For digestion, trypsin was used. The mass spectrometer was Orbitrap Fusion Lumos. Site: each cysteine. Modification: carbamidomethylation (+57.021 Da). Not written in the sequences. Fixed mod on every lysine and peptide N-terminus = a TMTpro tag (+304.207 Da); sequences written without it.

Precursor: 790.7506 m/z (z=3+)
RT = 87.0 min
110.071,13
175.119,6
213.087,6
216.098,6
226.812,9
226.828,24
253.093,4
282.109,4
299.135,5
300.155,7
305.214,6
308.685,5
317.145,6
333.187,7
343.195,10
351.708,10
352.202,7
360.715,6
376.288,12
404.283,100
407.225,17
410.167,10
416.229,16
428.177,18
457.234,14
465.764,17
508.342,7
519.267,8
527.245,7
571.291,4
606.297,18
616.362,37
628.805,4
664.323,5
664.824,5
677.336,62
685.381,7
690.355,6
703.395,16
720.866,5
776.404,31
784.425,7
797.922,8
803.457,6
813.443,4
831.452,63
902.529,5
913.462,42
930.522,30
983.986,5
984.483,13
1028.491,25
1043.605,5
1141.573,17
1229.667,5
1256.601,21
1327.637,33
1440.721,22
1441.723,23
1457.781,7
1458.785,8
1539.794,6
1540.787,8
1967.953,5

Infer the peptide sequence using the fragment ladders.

The precursor at m/z 790.7506 with charge 3+ has a neutral mass of 2369.230 Da.

y series from the C-terminal end, starting value H2O + H+ (19.018):
y1 175.119: +156.101 = R
y3 333.187: +158.068 = a gap that may be A + S, or G + T (this step gives no order)
y4 519.267: +186.080 = W
y5 606.297: +87.030 = S
y6 677.336: +71.039 = A
y7 776.404: +99.068 = V
y8 913.462: +137.058 = H
y9 1028.491: +115.029 = D
y10 1141.573: +113.082 = L/I
y11 1256.601: +115.028 = D
y12 1327.637: +71.036 = A
y13 1440.721: +113.084 = L/I
y14 1539.794: +99.073 = V
MH+ exceeds the last y ion by 830.44, corresponding to residues not identified by this step

b series (read from the N-terminus; start 1.007, a proton):
b1 404.283: +403.276 = V with the terminal +304.21
b3 616.362: +212.079 = a gap that may be D + P (this step gives no order)
b4 703.395: +87.033 = S
b5 831.452: +128.057 = Q
b6 930.522: +99.070 = V
b7 1043.605: +113.083 = L/I
b ion 1229.667: +186.062 = a gap that may be W, or A + D, or E + G (this step gives no order)
b ion 1457.781: +228.114 = a gap that may be D + L/I, or E + V (this step gives no order)

The steps fix V(212.079 Da)SQVLADLDHVASW(158.068 Da)R, where a mass stands for residues that they leave open. Mass does not tell L from I, so L stands for either.

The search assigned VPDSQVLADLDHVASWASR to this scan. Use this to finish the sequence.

PD weighs 212.080, for the gap of 212.079.
AS weighs 158.069, for the gap of 158.068.
Calculated mass 2369.230 Da; observed 2369.230 Da.

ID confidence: 0.99
Matched peaks: imm. H = 110.071, y1 = 175.119, int(PD) = 213.087, int(SQ) = 216.098, int(DH) = 253.093, int(LAD) = 300.155, cleaved tag = 305.214, y3 = 333.187, a1 = 376.288, b1 = 404.283, int(PDSQ) = 428.177, y8++ = 457.234, y4 = 519.267, int(PDSQV) = 527.245, y10++ = 571.291, y5 = 606.297, b3 = 616.362, y11++ = 628.805, y12++ = 664.323, y12++ iso1 = 664.824, y6 = 677.336, b4-H2O = 685.381, b4 = 703.395, y13++ = 720.866, y7 = 776.404, b12++ = 797.922, a5 = 803.457, b5-H2O = 813.443, b5 = 831.452, a6 = 902.529, y8 = 913.462, b6 = 930.522, y18++ = 983.986, y9 = 1028.491, b7 = 1043.605, y10 = 1141.573, b9 = 1229.667, y11 = 1256.601, y12 = 1327.637, y13 = 1440.721, y13 iso1 = 1441.723, b11 = 1457.781, b11 iso1 = 1458.785, y14 = 1539.794, y14 iso1 = 1540.787